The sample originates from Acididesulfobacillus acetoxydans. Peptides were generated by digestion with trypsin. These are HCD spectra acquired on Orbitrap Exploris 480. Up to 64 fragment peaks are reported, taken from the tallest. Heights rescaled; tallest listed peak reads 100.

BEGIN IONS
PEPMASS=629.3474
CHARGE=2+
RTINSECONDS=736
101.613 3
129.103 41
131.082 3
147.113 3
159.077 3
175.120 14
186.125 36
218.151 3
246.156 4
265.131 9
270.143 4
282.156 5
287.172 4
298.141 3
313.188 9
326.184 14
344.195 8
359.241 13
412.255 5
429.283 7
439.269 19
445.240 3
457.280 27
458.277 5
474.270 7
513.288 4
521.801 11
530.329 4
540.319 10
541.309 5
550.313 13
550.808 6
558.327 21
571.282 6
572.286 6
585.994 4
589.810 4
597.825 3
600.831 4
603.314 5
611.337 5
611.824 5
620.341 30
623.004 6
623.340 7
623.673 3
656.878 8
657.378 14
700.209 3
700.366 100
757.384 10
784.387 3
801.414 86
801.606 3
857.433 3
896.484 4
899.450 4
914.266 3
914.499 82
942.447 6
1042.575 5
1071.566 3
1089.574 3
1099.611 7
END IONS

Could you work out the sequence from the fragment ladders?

At charge 2+, a precursor m/z of 629.3474 gives a neutral mass of 1256.680 Da.

We read the y series from the C-terminus, starting from water plus a proton (19.018):
y1 175.120: +156.102 = R
y2 246.156: +71.036 = A
y3 359.241: +113.085 = L/I
y4 474.270: +115.029 = D
y5 603.314: +129.044 = E
y6 700.366: +97.052 = P
y7 801.414: +101.048 = T
y8 914.499: +113.085 = L/I
y10 1099.611: +185.112 = a gap that fits G + K (order open)
Between the last y ion and the whole peptide (MH+): 158.08 = a gap that fits A + S, or G + T (order open)

Starting from a proton (1.007), the b series reads from the N-terminus:
b2 159.077: +158.070 = a gap that fits A + S, or G + T (order open)
b4 344.195: +185.118 = a gap that fits G + K (order open)
b5 457.280: +113.085 = L/I
b6 558.327: +101.047 = T
b? 899.450: +341.123 = residues left unassigned
Delta (MH+ - H2O - last b): 340.23 = residues left unassigned

Partial sequence: [gap 158.070][gap 185.118]LTPEDLAR. L = Leu or Ile.

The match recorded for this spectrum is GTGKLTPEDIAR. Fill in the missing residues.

158.070 Da is GT, whose residues add up to 158.069.
185.118 Da is GK, whose residues add up to 185.116.
Its calculated mass is 1256.672 Da, and the precursor gives 1256.680.

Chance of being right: 99%
What each peak is: y(1) at 175.120 | y(2) at 246.156 | y(3) at 359.241 | y(4) at 474.270 | y(5) at 603.314 | y(6) at 700.366 | y(7) at 801.414 | y(8) at 914.499 | y(9)++ at 521.801 | y(10) at 1099.611 | y(10)++ at 550.313 | y(11)++ at 600.831 | b(2) at 159.077 | b(4) at 344.195 | b(5) at 457.280 | b(6) at 558.327 | b(9) at 899.450 | y(7)-NH3 at 784.387 | y(8)-H2O at 896.484 | y(9)-NH3++ at 513.288 | y(10)-H2O++ at 541.309 | b(4)-H2O at 326.184 | b(5)-H2O at 439.269 | b(6)-H2O at 540.319 | a(2) at 131.082 | a(5) at 429.283 | a(6) at 530.329 | p-H2O++ at 620.341 | internal GK at 186.125 | internal TGK at 287.172